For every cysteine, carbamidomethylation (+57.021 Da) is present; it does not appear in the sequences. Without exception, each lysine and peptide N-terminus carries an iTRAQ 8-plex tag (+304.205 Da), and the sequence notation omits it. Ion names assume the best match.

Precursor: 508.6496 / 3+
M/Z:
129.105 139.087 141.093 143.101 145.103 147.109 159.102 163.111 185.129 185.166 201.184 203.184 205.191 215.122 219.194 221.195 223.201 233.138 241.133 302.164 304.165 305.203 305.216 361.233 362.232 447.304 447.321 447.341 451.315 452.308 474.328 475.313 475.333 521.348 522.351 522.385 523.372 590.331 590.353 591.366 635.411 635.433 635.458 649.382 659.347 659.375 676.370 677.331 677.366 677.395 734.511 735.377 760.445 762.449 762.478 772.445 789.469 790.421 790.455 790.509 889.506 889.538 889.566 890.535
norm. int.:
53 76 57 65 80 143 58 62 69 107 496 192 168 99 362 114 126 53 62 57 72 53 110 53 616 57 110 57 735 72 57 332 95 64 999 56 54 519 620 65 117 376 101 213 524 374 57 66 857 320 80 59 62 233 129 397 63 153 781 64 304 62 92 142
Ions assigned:
y1 451.315
y2 522.351
y3 635.433
y4 734.511
b1 362.232
b2 475.313
b3 590.331
b4 677.366
b5 790.455
b6 889.538
b5-H2O 772.445
a2 447.321
a4 649.382
p^2 762.478
internal IA 185.129
Call: GIDSLVIAK
Chance of being right: 65%
Alternative assignments: GIDSIVIAK (35%)

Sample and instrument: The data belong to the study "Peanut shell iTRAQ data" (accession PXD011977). Source species: Arachis hypogaea. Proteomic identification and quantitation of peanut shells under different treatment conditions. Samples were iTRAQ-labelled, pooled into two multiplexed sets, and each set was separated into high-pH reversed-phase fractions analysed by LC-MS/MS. Sample conditions: run type: fraction series; material: shell; extract: high-pH reversed-phase peptide fraction; itraq channels: mixed treatment conditions. Digestion protease: trypsin. The instrument was TripleTOF 5600.